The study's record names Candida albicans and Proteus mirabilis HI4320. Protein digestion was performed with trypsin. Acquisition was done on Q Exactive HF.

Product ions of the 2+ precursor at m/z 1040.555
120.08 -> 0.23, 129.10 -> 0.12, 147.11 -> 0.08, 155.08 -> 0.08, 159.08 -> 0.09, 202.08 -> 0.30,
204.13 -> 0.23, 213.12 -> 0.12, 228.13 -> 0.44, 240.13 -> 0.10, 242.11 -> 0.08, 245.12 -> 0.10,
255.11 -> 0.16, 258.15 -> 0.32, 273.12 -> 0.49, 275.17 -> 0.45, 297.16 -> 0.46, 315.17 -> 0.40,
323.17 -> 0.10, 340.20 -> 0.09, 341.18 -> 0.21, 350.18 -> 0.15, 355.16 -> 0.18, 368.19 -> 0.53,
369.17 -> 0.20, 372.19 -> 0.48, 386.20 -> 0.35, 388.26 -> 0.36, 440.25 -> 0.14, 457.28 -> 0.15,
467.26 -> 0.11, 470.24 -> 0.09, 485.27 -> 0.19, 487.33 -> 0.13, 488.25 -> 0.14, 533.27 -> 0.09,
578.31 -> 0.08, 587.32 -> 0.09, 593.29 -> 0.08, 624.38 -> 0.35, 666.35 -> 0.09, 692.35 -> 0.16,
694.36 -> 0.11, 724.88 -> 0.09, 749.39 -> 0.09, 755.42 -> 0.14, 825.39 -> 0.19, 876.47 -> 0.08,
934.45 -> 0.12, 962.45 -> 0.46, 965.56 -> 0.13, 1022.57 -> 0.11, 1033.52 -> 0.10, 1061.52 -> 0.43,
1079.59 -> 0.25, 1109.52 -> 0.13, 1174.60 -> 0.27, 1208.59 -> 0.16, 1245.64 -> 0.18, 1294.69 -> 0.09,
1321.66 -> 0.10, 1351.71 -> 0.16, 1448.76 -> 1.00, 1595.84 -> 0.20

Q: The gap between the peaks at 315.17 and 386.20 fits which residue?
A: Here the gap is 71.03, a match for alanine (A) with its residue mass of 71.04.

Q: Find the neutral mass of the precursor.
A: First m/z − 1.00728, then × 2: 2079.095 Da.

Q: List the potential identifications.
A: LNSAVFPGSQGGPLMHVIAGK
Conf.: 99%
Could also be: none

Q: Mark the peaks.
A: 1448.76: y(15), 368.19: b(4)-H2O, 273.12: int(NSA), 372.19: int(NSAV), 297.16: b(3)-H2O, 275.17: y(3), 228.13: b(2), 315.17: b(3), 388.26: y(4), 386.20: b(4), 624.38: y(6), 258.15: y(3)-NH3, 202.08: int(NS), 1079.59: y(11), 120.08: F immonium, 204.13: y(2), 1595.84: y(16), 369.17: b(4)-NH3, 485.27: b(5), 1351.71: y(14), 255.11: int(NSA-H2O), 457.28: a(5), 755.42: y(7), 487.33: y(5), 965.56: y(9), 129.10: y(1)-H2O, 1022.57: y(10), 467.26: b(5)-H2O, 159.08: int(SA), 1294.69: y(13), 724.88: y(15)²⁺, 147.11: y(1), 242.11: int(PGS), 578.31: int(PLMHV), 155.08: int(PG)

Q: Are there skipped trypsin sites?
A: The peptide contains none.

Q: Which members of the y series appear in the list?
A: y1, y2, y3, y4, y5, y6, y7, y9, y10, y11, y13, y14, y15 and y16.

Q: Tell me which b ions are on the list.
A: b2, b3, b4 and b5.